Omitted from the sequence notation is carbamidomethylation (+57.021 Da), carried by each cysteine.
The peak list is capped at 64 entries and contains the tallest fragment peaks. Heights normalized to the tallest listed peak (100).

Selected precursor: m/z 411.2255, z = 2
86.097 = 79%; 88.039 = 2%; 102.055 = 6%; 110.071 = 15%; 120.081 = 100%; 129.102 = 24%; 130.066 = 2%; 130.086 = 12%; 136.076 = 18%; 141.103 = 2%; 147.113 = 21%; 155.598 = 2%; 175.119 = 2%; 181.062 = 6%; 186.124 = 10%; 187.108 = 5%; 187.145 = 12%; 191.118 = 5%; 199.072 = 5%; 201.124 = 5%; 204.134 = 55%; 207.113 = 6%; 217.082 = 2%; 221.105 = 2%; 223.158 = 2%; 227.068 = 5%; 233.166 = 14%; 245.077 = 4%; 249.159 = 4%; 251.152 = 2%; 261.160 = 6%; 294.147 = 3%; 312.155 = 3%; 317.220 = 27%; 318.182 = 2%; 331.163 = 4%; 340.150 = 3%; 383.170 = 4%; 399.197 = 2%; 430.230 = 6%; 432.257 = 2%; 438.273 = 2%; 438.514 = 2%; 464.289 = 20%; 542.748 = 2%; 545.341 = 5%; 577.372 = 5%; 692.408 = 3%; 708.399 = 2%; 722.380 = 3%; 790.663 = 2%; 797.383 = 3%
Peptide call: EDLFIGK
ID confidence: confident, 99%
Mods: none | Chemical formula: C38H60N8O12 | Calculated monoisotopic mass: 820.4331 Da | Error: +4.1 ppm | Share of listed intensity explained: 75% | Observed mass: 820.436 Da
Ion assignments: 86.097 = imm(L/I), 88.039 = imm(D), 102.055 = a1, 120.081 = imm(F), 129.102 = y1-18, 130.086 = y1-17, 147.113 = y1, 186.124 = y2-18, 187.108 = y2-17, 204.134 = y2, 217.082 = a2, 227.068 = b2-18, 233.166 = int LF-28, 245.077 = b2, 261.160 = int LF, 317.220 = y3, 318.182 = int FIG, 340.150 = b3-18, 464.289 = y4, 577.372 = y5, 692.408 = y6

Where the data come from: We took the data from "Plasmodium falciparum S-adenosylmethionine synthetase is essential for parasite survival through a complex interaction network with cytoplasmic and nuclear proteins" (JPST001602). Sample conditions: organism: Plasmodium falciparum; strain: NF54; extract: streptavidin pull-down of biotinylated proteins; method: nanoLC-MS/MS Orbitrap Exploris 480 DDA positive mode. The protease here was trypsin. Peptides were fragmented with HCD.